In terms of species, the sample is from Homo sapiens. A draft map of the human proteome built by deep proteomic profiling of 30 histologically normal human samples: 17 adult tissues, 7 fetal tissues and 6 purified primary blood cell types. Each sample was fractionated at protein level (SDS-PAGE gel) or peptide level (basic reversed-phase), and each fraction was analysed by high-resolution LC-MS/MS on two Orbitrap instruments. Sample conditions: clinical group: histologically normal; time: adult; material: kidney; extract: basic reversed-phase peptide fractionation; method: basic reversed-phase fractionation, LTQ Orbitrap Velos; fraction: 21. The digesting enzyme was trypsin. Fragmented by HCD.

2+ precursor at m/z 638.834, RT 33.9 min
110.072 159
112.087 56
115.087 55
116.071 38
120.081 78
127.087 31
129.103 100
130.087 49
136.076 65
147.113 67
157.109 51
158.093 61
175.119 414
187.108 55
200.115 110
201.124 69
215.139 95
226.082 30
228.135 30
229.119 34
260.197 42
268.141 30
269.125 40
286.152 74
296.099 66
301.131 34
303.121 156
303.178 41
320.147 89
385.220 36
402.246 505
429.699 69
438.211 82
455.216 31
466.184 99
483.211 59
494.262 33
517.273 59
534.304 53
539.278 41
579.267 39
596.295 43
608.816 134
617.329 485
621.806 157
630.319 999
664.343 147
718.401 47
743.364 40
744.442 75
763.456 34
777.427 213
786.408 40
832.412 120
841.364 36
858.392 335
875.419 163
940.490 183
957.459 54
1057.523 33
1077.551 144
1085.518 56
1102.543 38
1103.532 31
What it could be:
- [+43.0058]-RHYLFDVQR	99%
Modified residues: carbamylation on the N-terminus
Chemical formula: C57H85N19O15
Calculated monoisotopic mass: 1275.6473 Da
Intensity explained: 65%
Bond coverage: 8 of 8
From protein: ATP synthase peripheral stalk subunit b, mitochondrial (ATP5PB, P24539)
Protein positions: 163-171
Peak labels:
110.072 → immonium H
112.087 → immonium R-NH3
120.081 → immonium F
136.076 → immonium Y
157.109 → y1-H2O
158.093 → y1-NH3
175.119 → y1
200.115 → b1
228.135 → VQ internal
286.152 → y2-NH3
301.131 → HY internal
303.178 → y2
320.147 → b2-NH3
385.220 → y3-NH3
402.246 → y3
429.699 → b6-NH3++
438.211 → b6++
483.211 → b3-NH3
517.273 → y4
539.278 → y8++
596.295 → b4-NH3
630.319 → precursor-NH3++
664.343 → y5
743.364 → b5-NH3
777.427 → y6
858.392 → b6-NH3
875.419 → b6
940.490 → y7
957.459 → b7-NH3
1077.551 → y8
1085.518 → b8-NH3
1102.543 → b8